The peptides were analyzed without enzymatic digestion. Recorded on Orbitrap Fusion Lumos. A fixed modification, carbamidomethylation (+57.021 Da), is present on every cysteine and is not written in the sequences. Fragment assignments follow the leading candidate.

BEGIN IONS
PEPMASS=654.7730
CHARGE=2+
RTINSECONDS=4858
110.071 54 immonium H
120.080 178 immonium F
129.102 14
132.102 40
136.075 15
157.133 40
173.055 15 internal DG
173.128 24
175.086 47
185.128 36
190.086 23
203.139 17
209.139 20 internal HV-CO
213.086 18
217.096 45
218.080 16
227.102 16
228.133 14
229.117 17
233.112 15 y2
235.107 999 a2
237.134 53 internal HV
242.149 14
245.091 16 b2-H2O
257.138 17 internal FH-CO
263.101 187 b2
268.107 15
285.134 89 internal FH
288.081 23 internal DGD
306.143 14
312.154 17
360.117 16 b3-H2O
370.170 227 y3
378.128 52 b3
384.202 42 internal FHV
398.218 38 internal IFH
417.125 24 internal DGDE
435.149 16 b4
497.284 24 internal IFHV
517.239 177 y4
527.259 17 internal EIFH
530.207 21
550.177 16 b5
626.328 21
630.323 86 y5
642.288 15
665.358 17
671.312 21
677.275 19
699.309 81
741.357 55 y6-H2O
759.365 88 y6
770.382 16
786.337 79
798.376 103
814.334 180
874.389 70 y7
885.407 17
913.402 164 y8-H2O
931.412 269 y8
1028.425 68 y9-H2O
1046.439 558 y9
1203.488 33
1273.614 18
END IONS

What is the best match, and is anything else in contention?
DFDGDEIFHVD (99%)

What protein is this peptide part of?
HLA class II histocompatibility antigen, DR alpha chain (HLA-DRA, P01903, Homo sapiens), residues 50 to 60.